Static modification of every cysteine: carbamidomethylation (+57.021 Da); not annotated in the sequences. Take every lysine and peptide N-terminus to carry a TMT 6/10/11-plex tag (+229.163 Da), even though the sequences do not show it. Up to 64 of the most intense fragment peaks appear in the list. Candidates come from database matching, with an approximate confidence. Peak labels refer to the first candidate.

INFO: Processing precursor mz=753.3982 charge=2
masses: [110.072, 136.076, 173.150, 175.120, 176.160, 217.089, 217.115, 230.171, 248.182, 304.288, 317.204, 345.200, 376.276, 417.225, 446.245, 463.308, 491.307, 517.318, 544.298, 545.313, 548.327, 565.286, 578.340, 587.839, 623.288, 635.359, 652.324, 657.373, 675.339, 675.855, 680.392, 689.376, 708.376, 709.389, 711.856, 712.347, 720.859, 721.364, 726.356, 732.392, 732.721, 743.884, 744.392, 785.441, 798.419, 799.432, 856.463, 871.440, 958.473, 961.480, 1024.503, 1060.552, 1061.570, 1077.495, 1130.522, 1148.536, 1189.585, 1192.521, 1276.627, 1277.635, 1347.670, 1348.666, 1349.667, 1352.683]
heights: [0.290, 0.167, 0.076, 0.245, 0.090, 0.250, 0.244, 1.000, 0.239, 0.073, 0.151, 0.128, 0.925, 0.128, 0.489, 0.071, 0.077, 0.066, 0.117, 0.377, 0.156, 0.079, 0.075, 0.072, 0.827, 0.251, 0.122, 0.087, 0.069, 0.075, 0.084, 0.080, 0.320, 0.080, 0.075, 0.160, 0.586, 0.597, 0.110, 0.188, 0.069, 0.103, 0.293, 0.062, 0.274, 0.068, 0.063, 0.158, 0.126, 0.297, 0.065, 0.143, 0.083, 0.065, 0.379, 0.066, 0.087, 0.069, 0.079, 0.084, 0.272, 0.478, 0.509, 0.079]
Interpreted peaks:
* 136.076 = Imm-Y
* 230.171 = whole tag
* 317.204 = b1+
* 376.276 = y1+
* 446.245 = b2+
* 491.307 = y2+
* 517.318 = a3+
* 545.313 = b3+
* 548.327 = y3+
* 635.359 = y4+
* 708.376 = b4+
* 744.392 = precursor-H2O++
* 798.419 = y5+
* 871.440 = b5+
* 958.473 = b6+
* 961.480 = y6+
* 1060.552 = y7+
* 1130.522 = b8+
* 1189.585 = y8+
Interpretation: SEVYYSGDK (0.99)
Formula: C62[13C]8H106N12[15N]2O22
Theoretical neutral mass: 1504.7815 Da
Error: +0.2 ppm
Bonds covered: 8 of 8
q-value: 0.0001
Protein match: Coagulation factor XIII B chain (F13b, B1H260)
Protein positions: 351-359
Residues the ladder does not order: none

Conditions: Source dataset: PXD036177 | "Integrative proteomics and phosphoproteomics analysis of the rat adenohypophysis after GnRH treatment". The sample analysed here came from Rattus norvegicus. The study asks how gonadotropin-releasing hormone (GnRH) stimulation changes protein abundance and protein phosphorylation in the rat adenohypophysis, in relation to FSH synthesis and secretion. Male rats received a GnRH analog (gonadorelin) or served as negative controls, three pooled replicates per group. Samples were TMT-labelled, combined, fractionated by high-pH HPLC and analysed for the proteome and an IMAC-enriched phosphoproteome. Experimental condition: material: adenohypophysis; multiplexed conditions: negative control and GnRH (gonadorelin) treated. Enzyme used for proteolysis: trypsin. Instrument: Q Exactive HF, HCD.